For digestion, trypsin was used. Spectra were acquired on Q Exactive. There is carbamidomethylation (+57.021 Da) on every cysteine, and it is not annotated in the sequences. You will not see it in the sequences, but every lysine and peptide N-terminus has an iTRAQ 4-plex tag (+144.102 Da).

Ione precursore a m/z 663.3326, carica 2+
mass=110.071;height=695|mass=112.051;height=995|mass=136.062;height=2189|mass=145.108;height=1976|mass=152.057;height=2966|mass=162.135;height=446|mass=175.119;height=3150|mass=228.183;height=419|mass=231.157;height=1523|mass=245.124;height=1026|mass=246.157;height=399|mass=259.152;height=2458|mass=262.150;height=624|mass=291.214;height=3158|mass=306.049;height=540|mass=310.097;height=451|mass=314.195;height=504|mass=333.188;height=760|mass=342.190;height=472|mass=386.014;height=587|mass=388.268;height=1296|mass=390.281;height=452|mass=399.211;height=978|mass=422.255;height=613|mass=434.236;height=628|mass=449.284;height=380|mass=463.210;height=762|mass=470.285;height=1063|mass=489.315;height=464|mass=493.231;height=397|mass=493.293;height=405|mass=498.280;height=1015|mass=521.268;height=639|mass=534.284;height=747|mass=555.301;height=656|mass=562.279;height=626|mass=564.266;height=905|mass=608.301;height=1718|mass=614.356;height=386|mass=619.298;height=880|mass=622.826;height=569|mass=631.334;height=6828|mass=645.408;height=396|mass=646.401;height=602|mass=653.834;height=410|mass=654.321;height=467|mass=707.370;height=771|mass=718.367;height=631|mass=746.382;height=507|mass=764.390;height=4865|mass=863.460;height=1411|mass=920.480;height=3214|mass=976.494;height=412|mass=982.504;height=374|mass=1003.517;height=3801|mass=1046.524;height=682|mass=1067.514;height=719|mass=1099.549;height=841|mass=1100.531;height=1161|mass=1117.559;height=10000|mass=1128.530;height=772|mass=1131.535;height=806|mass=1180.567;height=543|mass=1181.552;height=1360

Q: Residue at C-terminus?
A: It is arginine (R).

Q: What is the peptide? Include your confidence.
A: NM(+15.99)GVGVSSTASR [99%]

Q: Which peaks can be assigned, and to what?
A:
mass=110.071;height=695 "?"|mass=112.051;height=995 "?"|mass=136.062;height=2189 "?"|mass=145.108;height=1976 "whole tag"|mass=152.057;height=2966 "?"|mass=162.135;height=446 "?"|mass=175.119;height=3150 "y1"|mass=228.183;height=419 "?"|mass=231.157;height=1523 "a1"|mass=245.124;height=1026 "y2-17"|mass=246.157;height=399 "?"|mass=259.152;height=2458 "b1"|mass=262.150;height=624 "y2"|mass=291.214;height=3158 "?"|mass=306.049;height=540 "?"|mass=310.097;height=451 "?"|mass=314.195;height=504 "?"|mass=333.188;height=760 "y3"|mass=342.190;height=472 "b2-64"|mass=386.014;height=587 "?"|mass=388.268;height=1296 "?"|mass=390.281;height=452 "?"|mass=399.211;height=978 "b3-64"|mass=422.255;height=613 "?"|mass=434.236;height=628 "y4"|mass=449.284;height=380 "?"|mass=463.210;height=762 "b3"|mass=470.285;height=1063 "?"|mass=489.315;height=464 "?"|mass=493.231;height=397 "?"|mass=493.293;height=405 "?"|mass=498.280;height=1015 "b4-64"|mass=521.268;height=639 "y5"|mass=534.284;height=747 "a4"|mass=555.301;height=656 "b5-64"|mass=562.279;height=626 "b4"|mass=564.266;height=905 "?"|mass=608.301;height=1718 "y6"|mass=614.356;height=386 "?"|mass=619.298;height=880 "b5"|mass=622.826;height=569 "?"|mass=631.334;height=6828 "precursor-64(2+)"|mass=645.408;height=396 "?"|mass=646.401;height=602 "?"|mass=653.834;height=410 "?"|mass=654.321;height=467 "?"|mass=707.370;height=771 "y7"|mass=718.367;height=631 "b6"|mass=746.382;height=507 "y8-18"|mass=764.390;height=4865 "y8"|mass=863.460;height=1411 "y9"|mass=920.480;height=3214 "y10"|mass=976.494;height=412 "?"|mass=982.504;height=374 "?"|mass=1003.517;height=3801 "y11-64"|mass=1046.524;height=682 "?"|mass=1067.514;height=719 "y11"|mass=1099.549;height=841 "?"|mass=1100.531;height=1161 "?"|mass=1117.559;height=10000 "?"|mass=1128.530;height=772 "?"|mass=1131.535;height=806 "?"|mass=1180.567;height=543 "?"|mass=1181.552;height=1360 "?"

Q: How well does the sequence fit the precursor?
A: Error -1.5 ppm vs. calculated m/z 663.3336.

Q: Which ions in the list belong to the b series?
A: b1, b3, b4, b5 and b6.

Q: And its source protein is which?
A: Organic cation/carnitine transporter 2 (Slc22a5, Q9Z0E8), residues 460 to 471; number of other genes with the same peptide: 1.